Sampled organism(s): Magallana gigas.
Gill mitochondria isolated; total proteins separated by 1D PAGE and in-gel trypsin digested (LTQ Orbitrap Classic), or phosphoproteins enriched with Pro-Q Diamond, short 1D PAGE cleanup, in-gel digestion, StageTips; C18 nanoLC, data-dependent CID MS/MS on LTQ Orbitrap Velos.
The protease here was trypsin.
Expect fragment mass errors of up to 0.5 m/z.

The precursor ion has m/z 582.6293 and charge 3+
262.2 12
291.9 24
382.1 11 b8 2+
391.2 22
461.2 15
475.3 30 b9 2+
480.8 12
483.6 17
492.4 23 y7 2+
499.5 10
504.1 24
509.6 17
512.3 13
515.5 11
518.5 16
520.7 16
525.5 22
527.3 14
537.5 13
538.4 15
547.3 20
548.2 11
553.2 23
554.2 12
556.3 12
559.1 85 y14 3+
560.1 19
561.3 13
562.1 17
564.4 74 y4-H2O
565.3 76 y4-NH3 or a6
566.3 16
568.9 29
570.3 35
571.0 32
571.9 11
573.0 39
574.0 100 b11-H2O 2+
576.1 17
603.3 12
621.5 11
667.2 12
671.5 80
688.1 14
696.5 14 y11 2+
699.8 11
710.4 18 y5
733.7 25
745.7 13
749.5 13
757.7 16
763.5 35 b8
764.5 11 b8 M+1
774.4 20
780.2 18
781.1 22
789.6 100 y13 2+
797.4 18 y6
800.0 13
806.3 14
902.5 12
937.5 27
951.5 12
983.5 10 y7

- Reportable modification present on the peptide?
  No modification to report.

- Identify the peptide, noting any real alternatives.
  1) APSVTHGIWSQPYFR [confident, 99%]

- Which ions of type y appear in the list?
  y5, y6, y7, y11, y13 and y14.